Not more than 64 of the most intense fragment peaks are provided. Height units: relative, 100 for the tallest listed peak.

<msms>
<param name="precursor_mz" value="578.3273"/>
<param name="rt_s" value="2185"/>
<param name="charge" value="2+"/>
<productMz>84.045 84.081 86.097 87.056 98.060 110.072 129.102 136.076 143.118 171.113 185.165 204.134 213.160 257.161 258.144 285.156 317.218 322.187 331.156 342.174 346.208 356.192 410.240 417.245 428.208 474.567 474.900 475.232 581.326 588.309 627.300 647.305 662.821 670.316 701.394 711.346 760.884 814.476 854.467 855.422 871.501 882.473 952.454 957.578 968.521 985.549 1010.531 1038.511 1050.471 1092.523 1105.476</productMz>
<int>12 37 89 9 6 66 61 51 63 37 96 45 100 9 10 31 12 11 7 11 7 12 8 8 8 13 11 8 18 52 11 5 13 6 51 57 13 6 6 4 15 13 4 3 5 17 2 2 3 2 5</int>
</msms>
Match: AVNGLLGNAQAK
Conf.: very strong
Modified residues: none
Source protein: Protein Jumonji (Jarid2, Q62315)
Protein positions: 58-69
Measured neutral mass: 1154.640 Da
Residues the ladder does not order: A1-V2, G7-N8, Q10-K12
Annotated peaks: Q-NH3 immonium 84.045, K-NH3 immonium 84.081, L/I immonium 86.097, N immonium 87.056, y1-H2O 129.102, a2 143.118, b2 171.113, a3 257.161, b3 285.156, b4 342.174, y3 346.208, int LGNA 356.192, y4 417.245, y6 588.309, y7 701.394, y8 814.476, y9-NH3 854.467, y9 871.501, y10-NH3 968.521, y10 985.549

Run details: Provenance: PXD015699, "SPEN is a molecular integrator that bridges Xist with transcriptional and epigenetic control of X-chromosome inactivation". The biological material was derived from Mus musculus. Sample conditions: material: nuclear extract; extract: GFP-trap immunoprecipitate. Enzyme used for proteolysis: trypsin. Recorded with HCD fragmentation (instrument: Q Exactive HF-X).